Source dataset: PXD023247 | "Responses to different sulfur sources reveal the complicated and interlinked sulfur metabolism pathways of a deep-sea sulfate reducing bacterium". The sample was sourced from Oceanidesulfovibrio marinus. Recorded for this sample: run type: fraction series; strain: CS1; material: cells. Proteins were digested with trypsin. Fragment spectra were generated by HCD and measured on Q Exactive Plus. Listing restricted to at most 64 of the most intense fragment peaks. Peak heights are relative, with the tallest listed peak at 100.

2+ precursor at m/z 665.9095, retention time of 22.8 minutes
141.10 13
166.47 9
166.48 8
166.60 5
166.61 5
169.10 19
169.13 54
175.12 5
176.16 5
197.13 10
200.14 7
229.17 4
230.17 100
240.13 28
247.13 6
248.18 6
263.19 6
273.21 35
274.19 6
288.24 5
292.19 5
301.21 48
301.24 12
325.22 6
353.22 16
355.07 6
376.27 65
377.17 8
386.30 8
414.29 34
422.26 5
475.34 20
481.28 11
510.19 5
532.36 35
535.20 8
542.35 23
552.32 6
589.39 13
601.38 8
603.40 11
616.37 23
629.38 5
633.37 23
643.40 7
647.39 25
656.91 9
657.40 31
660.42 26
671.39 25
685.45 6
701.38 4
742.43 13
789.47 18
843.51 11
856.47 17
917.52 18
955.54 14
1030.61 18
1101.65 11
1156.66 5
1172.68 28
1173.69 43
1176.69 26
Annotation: [(230.17, "intact tag"), (273.21, "a1"), (301.21, "b1"), (376.27, "y1"), (386.30, "a2"), (414.29, "b2"), (475.34, "y2"), (542.35, "b3"), (589.39, "y3"), (643.40, "y4-NH3"), (656.91, "p-H2O++"), (657.40, "p-NH3++"), (660.42, "y4"), (671.39, "b4"), (742.43, "b5"), (789.47, "y5"), (856.47, "b6"), (917.52, "y6"), (955.54, "b7"), (1030.61, "y7")]
Rank 1: [TMT6plex]-ALQEANVK[TMT6plex] (firm)
Modifications: a TMT 6/10/11-plex tag on the N-terminus and a TMT 6/10/11-plex tag on K8
Molecular formula: C53[13C]8H105N13[15N]2O17
Backbone bonds with an ion: 7 of 7
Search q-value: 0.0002
Observed mass: 1329.804 Da
Residues the ladder does not order: none